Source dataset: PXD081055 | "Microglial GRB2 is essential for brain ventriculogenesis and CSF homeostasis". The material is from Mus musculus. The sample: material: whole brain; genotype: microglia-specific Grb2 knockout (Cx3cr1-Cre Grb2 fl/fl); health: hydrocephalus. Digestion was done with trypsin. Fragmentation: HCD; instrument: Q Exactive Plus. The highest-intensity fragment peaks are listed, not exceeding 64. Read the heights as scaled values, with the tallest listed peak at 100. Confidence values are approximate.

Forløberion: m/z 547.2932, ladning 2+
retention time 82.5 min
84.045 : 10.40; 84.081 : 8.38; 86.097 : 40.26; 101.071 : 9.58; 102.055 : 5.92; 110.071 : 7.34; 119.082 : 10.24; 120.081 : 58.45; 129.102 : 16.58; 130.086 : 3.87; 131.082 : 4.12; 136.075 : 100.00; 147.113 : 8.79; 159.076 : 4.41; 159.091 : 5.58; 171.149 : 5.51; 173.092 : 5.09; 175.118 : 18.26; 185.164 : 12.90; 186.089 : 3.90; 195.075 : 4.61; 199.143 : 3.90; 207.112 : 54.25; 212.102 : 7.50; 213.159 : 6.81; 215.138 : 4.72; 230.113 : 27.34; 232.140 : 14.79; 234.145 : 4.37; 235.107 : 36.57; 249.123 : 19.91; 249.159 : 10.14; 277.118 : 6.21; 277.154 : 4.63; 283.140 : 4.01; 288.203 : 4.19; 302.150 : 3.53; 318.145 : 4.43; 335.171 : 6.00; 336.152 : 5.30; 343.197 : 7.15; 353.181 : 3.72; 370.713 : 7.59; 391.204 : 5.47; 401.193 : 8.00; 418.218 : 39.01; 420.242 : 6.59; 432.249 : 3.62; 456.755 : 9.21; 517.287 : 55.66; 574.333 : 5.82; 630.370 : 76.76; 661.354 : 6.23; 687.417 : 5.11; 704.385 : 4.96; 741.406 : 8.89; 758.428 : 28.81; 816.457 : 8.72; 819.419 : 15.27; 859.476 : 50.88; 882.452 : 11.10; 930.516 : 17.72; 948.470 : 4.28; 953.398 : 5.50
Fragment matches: 175.12: y(1) | 232.14: y(2) | 418.22: y(3) | 517.29: y(4) | 630.37: y(5) | 758.43: y(6) | 859.48: y(7) | 930.52: y(8) | 235.11: b(2) | 336.15: b(3) | 401.19: y(3)-NH3 | 741.41: y(6)-NH3 | 456.76: y(8)-H2O++ | 318.15: b(3)-H2O | 207.11: a(2) | 173.09: internal-AT | 185.16: internal-LV-CO | 212.10: internal-TQ-H2O | 213.16: internal-LV | 230.11: internal-TQ | 343.20: internal-TQL | 84.05: imm Q-NH3 | 86.10: imm L/I | 101.07: imm Q | 136.08: imm Y | 159.09: imm W
Peptide call: YATQLVWGR
Conf.: 0.99
Other contenders: -
Mods: none; Formula: C51H76N14O13; Theoretical neutral mass: 1092.5716 Da; Cleavages seen: 8 of 8; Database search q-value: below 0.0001; Protein match: Serine racemase (Srr, Q9QZX7); Protein positions: 269-277; Species: Mus musculus; Precursor neutral mass: 1092.572 Da; Residues whose order the peaks leave open: none